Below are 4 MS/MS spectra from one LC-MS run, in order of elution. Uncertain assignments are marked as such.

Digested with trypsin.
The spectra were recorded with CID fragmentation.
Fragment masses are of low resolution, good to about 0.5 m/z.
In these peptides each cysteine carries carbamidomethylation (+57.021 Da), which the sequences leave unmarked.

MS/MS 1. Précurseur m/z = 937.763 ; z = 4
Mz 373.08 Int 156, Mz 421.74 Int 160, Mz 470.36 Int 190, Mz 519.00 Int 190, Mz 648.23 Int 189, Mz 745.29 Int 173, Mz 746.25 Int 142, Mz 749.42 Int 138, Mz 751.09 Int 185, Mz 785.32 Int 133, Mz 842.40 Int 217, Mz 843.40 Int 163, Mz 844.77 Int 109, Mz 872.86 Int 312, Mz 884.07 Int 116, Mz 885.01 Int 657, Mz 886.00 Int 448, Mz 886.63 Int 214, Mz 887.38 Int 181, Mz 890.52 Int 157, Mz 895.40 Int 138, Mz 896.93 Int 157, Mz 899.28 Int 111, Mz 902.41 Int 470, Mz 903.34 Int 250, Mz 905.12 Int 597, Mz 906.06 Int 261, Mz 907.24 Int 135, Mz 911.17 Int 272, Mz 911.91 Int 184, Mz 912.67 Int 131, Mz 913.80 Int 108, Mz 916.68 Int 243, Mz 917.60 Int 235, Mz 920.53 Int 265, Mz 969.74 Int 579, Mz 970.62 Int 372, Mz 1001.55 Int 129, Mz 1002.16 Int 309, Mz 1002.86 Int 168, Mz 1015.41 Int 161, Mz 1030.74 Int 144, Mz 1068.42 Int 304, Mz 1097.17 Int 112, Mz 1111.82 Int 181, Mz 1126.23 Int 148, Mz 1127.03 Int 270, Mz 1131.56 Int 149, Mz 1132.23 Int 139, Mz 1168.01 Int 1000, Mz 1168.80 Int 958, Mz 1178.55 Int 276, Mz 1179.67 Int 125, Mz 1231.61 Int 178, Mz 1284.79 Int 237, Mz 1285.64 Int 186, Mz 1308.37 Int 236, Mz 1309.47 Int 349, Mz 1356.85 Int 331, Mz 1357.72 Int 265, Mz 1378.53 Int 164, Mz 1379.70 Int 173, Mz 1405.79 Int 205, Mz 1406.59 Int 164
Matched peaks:
421.74,b8^2
470.36,b9^2
519.00,b10^2
648.23,b6
749.42,b15^2
842.40,b8
872.86,y24^3
905.12,y25^3
969.74,y27^3
1002.16,y28^3
1126.23,y20^2
1131.56,y32^3
1231.61,y22^2
1308.37,y24^2
1356.85,y25^2
Peptide: RLSPPPPPPPPPGPLPTFAPVINAEPQRPLEQESK
Probability: 90%
Modifications: none
Elemental formula: C173H271N45O48
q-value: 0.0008
Residues whose order the peaks leave open: R1-S3, P12-G13, P14-L15, P16-K35

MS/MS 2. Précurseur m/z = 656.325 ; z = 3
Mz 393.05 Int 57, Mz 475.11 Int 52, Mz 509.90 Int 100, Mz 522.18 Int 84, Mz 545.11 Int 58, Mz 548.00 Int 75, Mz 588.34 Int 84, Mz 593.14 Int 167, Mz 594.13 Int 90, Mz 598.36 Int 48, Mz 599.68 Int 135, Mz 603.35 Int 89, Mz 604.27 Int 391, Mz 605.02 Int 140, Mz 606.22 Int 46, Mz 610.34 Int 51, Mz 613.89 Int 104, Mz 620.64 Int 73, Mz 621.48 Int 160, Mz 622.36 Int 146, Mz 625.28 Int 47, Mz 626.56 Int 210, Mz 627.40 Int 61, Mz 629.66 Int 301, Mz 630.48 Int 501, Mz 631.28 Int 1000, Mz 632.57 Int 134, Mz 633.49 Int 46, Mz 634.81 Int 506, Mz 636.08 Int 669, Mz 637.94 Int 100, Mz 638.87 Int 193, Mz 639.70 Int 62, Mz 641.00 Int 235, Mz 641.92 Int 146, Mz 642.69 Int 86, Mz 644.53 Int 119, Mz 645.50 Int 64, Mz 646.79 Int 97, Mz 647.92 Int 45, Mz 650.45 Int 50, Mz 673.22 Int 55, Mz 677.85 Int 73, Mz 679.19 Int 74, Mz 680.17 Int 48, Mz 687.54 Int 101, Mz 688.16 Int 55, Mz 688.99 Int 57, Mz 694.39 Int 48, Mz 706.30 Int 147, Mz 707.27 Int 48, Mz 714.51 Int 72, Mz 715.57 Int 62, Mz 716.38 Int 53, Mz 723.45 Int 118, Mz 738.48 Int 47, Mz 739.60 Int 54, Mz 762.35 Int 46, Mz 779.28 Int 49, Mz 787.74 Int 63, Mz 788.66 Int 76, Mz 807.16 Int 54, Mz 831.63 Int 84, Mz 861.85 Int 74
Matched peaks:
509.90,b8^2
522.18,y4
593.14,y5
631.28,b10^2
706.30,y6
707.27,y6 13C
723.45,b12^2
Peptide: TDRQFQELNELAEFAR
Probability: 90%
Modifications: none
Elemental formula: C85H131N25O29
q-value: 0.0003
Residues whose order the peaks leave open: T1-L8, N9-E10, E13-R16

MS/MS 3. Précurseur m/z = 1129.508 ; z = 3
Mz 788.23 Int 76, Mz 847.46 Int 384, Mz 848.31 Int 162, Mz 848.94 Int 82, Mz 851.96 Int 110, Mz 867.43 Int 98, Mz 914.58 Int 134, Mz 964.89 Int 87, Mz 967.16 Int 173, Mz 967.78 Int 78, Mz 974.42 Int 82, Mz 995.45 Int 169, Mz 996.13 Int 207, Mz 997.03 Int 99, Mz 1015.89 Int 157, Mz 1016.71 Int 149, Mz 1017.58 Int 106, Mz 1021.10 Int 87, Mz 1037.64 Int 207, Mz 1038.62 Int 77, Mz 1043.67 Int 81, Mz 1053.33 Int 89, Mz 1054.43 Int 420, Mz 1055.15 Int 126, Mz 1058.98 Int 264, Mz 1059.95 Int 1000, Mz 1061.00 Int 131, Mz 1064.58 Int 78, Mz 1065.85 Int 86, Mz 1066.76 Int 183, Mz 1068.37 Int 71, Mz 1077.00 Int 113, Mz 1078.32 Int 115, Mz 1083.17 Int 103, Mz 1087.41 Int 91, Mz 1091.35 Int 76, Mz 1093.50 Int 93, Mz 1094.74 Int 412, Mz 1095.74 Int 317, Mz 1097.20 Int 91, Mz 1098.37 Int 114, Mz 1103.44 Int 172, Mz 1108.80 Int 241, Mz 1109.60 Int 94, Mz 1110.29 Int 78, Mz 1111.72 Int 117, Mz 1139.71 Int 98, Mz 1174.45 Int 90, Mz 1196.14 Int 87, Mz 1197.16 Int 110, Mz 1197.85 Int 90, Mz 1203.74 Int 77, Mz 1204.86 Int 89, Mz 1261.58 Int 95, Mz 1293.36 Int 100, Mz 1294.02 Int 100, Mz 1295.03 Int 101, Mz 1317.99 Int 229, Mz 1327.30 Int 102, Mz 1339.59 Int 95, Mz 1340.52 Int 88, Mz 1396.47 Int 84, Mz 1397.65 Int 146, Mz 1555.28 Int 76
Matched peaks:
867.43,y18^2
996.13,b17^2
1037.64,y21^2
1053.33,b19^2
1091.35,b9-18
1139.71,y23^2
1203.74,y24^2
1339.59,y14
1340.52,y14 13C
1396.47,y15
1397.65,y27^2
Peptide: ESESCDCLQGFQIVHSLGGGTGSGM[Oxidation]GTLLMNK
Probability: 60%
Other possibilities: ESESCDCLQGFQIVHSLGGGTGSGMGTLLM[Oxidation]NK, probability 30%

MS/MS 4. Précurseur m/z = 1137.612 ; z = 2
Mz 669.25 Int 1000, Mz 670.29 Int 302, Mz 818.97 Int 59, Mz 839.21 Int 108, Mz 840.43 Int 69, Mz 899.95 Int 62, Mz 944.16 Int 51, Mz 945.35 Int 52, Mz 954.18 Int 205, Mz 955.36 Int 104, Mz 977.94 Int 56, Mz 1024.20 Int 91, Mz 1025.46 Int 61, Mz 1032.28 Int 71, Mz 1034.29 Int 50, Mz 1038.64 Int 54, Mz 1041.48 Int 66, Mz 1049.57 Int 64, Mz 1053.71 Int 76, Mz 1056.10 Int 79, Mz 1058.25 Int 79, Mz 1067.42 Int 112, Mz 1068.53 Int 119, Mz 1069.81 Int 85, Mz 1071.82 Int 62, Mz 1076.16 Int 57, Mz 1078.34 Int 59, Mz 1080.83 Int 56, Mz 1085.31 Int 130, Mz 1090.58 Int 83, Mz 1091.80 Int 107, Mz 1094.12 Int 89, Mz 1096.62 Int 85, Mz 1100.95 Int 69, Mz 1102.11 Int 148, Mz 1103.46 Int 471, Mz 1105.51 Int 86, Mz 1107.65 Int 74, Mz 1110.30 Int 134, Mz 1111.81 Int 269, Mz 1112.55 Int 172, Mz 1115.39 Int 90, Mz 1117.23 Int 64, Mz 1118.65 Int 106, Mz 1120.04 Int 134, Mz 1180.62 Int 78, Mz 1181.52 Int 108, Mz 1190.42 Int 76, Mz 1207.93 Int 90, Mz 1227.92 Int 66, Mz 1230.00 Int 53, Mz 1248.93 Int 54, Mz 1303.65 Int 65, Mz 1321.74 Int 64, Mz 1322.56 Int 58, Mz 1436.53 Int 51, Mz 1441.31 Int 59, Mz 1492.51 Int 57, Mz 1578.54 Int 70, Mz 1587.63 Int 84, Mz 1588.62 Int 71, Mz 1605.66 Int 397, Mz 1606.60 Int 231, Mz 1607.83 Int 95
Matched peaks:
669.25,y6
670.29,y6 13C
839.21,y8
954.18,y9
955.36,y9 13C
1049.57,y10-18
1067.42,y10
1094.12,b10
1180.62,y11
1190.42,b11-17
1492.51,b14
1587.63,b15-18
1605.66,b15
1606.60,b15 13C
Peptide: NGSLFEADFILLDGIPANVIR
Probability: 90%
Modifications: none
Elemental formula: C104H164N26O31
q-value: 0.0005
Residues whose order the peaks leave open: N1-I10, P16-R21